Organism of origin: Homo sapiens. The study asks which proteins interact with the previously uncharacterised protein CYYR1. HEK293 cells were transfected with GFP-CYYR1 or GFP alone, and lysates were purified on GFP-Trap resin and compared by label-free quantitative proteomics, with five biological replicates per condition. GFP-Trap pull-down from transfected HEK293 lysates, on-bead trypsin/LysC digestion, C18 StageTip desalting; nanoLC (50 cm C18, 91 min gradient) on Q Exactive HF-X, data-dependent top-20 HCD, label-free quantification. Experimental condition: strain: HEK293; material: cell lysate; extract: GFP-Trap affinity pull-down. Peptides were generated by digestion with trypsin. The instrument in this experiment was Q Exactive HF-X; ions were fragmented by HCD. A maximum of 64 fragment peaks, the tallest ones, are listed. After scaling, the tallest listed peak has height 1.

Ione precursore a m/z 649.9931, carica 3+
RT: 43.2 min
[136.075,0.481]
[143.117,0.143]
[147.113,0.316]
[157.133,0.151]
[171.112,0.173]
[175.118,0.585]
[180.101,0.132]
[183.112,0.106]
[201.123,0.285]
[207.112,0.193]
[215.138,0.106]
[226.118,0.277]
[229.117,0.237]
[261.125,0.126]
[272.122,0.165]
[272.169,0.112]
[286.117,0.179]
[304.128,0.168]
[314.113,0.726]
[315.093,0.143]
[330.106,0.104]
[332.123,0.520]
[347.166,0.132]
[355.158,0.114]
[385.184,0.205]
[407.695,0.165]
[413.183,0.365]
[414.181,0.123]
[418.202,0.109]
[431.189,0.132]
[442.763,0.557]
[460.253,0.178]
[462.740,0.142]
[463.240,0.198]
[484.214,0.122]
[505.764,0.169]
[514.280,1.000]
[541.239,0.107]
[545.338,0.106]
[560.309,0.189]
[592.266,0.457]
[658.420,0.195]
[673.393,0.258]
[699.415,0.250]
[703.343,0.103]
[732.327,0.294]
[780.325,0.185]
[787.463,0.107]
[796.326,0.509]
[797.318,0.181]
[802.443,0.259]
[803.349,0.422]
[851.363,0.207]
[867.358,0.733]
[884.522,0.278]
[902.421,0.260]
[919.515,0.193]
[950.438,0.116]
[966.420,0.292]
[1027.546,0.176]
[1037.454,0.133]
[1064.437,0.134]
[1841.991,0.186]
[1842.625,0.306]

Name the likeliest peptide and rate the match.
LDADKYENDPELEKIR
Match confidence: 0.99

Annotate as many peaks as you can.
136.08 Imm-Y | 175.12 y1+ | 201.12 a2+ | 229.12 b2+ | 442.76 y7++ | 545.34 y4+ | 658.42 y5+ | 703.34 y11++ | 787.46 y6+ | 884.52 y7+ | 1064.44 b9+
Likely co-fragmented peptide: VGDPQELNGITR, 2+, precursor 649.84. Ions: 272.12 b3+ | 560.31 y5+ | 673.39 y6+ | 802.44 y7+ | 1027.55 y9+